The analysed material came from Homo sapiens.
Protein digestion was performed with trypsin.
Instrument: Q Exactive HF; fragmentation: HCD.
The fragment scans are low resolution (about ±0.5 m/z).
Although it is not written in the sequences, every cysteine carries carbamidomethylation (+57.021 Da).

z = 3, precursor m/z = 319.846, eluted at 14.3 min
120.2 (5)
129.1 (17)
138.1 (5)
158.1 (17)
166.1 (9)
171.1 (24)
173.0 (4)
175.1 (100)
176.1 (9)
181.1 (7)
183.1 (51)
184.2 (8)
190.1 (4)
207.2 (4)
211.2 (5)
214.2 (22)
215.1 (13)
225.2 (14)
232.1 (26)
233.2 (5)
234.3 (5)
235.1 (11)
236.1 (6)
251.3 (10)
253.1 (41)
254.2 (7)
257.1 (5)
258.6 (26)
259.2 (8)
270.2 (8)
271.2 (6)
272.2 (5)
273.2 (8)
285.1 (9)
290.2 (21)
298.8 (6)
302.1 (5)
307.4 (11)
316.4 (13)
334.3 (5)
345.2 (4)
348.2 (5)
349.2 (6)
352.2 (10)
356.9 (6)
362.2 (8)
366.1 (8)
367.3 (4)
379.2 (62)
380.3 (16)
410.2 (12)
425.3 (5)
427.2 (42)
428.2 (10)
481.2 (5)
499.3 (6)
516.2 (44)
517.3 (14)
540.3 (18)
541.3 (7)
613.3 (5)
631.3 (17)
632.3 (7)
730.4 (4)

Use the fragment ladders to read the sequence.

Precursor record: m/z 319.846 | charge 3+ | neutral mass 956.516 Da.

y series, read from the C-terminus, beginning at water plus a proton (19.018):
y1 175.1: +156.1 = R
y2 232.1: +57.0 = G
y3 379.2: +147.1 = F
y4 516.2: +137.0 = H
y5 631.3: +115.1 = D
y6 730.4: +99.1 = V
Interval from the last y ion to the full peptide (MH+): 227.1 = a gap (could be A + R, or K/Q + V, or L/I + N, in either order)

That gives <227.1>VDHFGR; these steps do not settle the rest.

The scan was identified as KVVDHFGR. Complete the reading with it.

- KV: calculated 227.163, observed 227.1
The whole peptide comes to 956.519 Da, against 956.516 measured.

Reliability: high
Ions assigned: Imm-F 120.2 | y1-17 158.1 | y1 175.1 | y2 232.1 | y4^2+ 258.6 | b5^2+ 290.2 | y5^2+ 316.4 | y3 379.2 | y3 iso1 380.3 | y4 516.2 | y4 iso1 517.3 | y5 631.3 | y5 iso1 632.3 | y6 730.4